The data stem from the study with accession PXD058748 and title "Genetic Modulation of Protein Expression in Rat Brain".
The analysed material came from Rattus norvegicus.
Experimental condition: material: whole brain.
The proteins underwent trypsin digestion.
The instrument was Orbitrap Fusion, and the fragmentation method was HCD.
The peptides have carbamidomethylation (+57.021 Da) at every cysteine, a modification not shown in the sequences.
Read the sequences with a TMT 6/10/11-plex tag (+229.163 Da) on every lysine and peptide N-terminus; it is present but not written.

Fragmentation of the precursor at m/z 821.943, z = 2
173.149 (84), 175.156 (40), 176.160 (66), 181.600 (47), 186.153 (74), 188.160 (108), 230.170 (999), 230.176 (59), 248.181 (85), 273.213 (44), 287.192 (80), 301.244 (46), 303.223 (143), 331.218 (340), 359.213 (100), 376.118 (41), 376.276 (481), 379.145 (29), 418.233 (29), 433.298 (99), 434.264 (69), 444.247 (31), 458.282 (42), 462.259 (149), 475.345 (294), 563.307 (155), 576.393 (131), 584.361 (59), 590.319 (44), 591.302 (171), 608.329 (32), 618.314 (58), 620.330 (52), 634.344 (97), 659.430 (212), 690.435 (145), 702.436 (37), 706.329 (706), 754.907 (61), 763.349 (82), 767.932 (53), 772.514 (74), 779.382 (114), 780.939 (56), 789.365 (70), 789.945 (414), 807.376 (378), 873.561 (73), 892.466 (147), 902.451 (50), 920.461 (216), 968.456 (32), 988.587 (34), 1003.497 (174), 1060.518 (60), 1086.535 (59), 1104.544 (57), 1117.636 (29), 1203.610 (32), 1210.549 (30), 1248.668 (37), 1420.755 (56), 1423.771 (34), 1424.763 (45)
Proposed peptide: TMEDTLM(ox)TVK
Probability: 99%
Alternatives: none
Modifications: oxidation on M7
Matched intensity: 73%
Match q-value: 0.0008
Protein's organism: Rattus norvegicus
Labelled peaks:
ion	m/z
tag ion	230.170
a1	303.223
b1	331.218
int MED	376.118
y1	376.276
a2	434.264
b2-H2O	444.247
b2	462.259
y2	475.345
a3	563.307
y3	576.393
b3	591.302
y4-CH4SO	659.430
b4	706.329
y5-CH4SO	772.514
a5	779.382
b5-H2O	789.365
parent-CH4SO(2+)	789.945
b5	807.376
y6-CH4SO	873.561
a6	892.466
b6-H2O	902.451
b6	920.461
y7-CH4SO	988.587
b7-CH4SO	1003.497
b8-CH4SO	1104.544
y8-CH4SO	1117.636
b9-CH4SO	1203.610
y9-CH4SO	1248.668